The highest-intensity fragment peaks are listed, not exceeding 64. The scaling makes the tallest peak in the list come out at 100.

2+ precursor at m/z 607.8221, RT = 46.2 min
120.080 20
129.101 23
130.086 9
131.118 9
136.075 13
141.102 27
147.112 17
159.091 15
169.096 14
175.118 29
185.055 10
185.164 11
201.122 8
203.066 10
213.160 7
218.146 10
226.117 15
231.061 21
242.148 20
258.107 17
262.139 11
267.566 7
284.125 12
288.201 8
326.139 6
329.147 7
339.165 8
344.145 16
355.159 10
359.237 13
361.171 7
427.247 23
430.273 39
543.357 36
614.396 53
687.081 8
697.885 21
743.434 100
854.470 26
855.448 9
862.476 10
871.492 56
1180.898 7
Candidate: DDLQEAIAALR
Confidence in the match: almost certain, 99%
Also possible: -
PTMs: none
Elemental formula: C51H87N15O19
Calculated monoisotopic mass: 1213.6303 Da
Precursor error: -0.5 ppm
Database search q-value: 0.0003
Measured neutral mass: 1213.630 Da
Annotated peaks:
y1: 175.118
a2: 203.066
b2: 231.061
internal LQ: 242.148
internal QE: 258.107
y2: 288.201
b3: 344.145
y3: 359.237
y8-H2O^2: 427.247
y4: 430.273
y5: 543.357
y6: 614.396
y7: 743.434
y8-NH3: 854.470
y8: 871.492

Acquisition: The protease used was trypsin. The measurements used Orbitrap Exploris 480 as the mass spectrometer and HCD for fragmentation.